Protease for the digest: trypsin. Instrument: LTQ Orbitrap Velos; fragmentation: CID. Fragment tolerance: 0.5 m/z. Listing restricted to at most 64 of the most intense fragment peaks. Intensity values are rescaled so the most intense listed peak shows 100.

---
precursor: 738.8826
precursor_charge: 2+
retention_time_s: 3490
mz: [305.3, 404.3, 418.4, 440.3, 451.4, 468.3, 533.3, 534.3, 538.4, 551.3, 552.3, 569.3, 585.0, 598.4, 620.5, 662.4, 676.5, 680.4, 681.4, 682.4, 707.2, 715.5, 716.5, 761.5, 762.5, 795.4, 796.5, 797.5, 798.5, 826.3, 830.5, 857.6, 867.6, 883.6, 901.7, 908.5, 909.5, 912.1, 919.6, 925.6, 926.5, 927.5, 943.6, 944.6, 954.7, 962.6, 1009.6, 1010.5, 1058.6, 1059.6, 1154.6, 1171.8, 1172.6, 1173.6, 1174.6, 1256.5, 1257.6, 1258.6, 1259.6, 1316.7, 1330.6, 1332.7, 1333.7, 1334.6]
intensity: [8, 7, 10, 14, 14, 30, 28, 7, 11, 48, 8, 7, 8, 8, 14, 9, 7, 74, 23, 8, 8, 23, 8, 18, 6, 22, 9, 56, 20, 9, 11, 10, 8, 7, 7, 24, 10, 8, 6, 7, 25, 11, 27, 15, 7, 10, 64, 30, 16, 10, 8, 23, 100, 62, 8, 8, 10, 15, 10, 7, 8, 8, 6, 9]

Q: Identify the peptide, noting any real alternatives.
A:
  (+304.21)-YTLDEFGTAR (99%)

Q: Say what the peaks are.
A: y4 404.3 | y5 551.3 | y6 680.4 | y7 795.4 | y8 908.5 | y9 1009.6 | b1 468.3 | b2 569.3 | b3 682.4 | b4 797.5 | b5 926.5 | y5-H2O 533.3 | y6-H2O 662.4 | a1 440.3 | y6 isotope 681.4 | y7 isotope 796.5 | b4 isotope 798.5 | y8 isotope 909.5 | b5 isotope 927.5 | y9 isotope 1010.5

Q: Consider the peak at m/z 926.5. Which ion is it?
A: m/z 926.5, ion b5, the first 5 residues (YTLDE), charge 1+.